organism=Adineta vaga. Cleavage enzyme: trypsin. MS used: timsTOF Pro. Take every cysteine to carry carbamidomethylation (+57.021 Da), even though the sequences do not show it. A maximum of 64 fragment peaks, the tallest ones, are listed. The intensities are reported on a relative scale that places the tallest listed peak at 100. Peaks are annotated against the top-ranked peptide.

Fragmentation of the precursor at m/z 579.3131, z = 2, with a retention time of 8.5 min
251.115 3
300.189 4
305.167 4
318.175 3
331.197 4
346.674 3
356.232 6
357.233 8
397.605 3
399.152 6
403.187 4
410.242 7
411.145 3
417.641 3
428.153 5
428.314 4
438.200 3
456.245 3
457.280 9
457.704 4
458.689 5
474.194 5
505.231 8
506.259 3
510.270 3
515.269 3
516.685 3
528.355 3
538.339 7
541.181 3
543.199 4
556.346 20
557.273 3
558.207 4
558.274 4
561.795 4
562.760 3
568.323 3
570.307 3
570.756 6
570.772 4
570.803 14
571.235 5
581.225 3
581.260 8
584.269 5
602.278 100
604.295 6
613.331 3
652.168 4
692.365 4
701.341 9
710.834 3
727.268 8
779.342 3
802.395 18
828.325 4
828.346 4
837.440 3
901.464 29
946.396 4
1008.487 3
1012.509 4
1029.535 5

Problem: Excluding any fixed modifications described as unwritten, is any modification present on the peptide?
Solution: No, there is none to report.

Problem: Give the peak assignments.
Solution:
505.231  y5
602.278  y6
701.341  y7
802.395  y8
901.464  y9
1029.535  y10
515.269  y10(2+)
356.232  b3
457.280  b4
556.346  b5
506.259  b10(2+)
584.269  y6-18
1012.509  y10-17
538.339  b5-18
528.355  a5
570.307  prec-18(2+)
570.803  prec-17(2+)
399.152  int. PGED

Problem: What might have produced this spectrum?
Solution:
#1 KQVTVPGEDGK, 99%

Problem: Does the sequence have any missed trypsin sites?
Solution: Missed cleavages: 1; C-terminal to K1.

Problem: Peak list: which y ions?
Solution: y5, y6, y7, y8, y9 and y10.

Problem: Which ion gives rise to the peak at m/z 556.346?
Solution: For m/z 556.346, the assignment is b5: the first 5 residues (KQVTV), charge 1+.

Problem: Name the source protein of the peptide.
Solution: Eukaryotic translation initiation factor 4 gamma 3 (XAT740_LOCUS8126, A0A813ZNR4, Adineta ricciae), residues 675 to 685 (shared; other genes: 2).